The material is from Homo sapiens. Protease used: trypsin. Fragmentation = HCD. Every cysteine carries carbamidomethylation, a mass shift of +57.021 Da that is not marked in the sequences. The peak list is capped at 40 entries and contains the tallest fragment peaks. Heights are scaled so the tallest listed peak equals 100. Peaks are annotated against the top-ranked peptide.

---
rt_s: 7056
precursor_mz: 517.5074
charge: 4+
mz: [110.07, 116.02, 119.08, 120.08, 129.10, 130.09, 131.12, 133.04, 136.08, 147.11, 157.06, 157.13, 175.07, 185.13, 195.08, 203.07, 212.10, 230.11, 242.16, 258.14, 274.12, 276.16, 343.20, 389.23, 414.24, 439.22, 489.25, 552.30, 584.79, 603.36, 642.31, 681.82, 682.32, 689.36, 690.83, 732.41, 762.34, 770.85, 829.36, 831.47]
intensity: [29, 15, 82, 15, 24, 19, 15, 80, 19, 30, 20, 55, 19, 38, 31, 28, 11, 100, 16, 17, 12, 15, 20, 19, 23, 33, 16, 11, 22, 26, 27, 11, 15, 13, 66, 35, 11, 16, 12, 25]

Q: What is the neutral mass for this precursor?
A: (m/z − 1.00728) × 4 = 2066.000 Da.

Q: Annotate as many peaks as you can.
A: 230.11 is b2; 133.04 is Imm-C(cam); 690.83 is y11(2+); 157.13 is int. IA-CO; 185.13 is int. IA; 439.22 is y3; 147.11 is y1; 110.07 is Imm-H; 642.31 is y10(2+); 129.10 is y1-H2O; 414.24 is b4; 584.79 is y9(2+); 343.20 is b3; 130.09 is y1-NH3; 136.08 is Imm-Y; 258.14 is y2-H2O; 770.85 is y12(2+); 682.32 is y11-NH3(2+); 276.16 is y2; 689.36 is y5; 274.12 is int. IC; 552.30 is y4; 681.82 is y11-H2O(2+); 762.34 is y12-NH3(2+); 212.10 is b2-H2O

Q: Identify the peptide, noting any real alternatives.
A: TQIAICPN[+0.9840]NHEVHIYEK
Reliability: highly likely
Lower-ranked matches: TQIAICPNN[+0.9840]HEVHIYEK [less likely]

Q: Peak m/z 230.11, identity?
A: The peak at m/z 230.11 comes from b2, that is, the first 2 residues (TQ), charge 1+.

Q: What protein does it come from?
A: Actin-related protein 2/3 complex subunit 1B (ARPC1B, O15143), residues 21 to 37.

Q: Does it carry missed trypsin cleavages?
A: No missed sites.

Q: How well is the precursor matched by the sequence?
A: The error is +5.5 ppm relative to the theoretical m/z of 517.5046.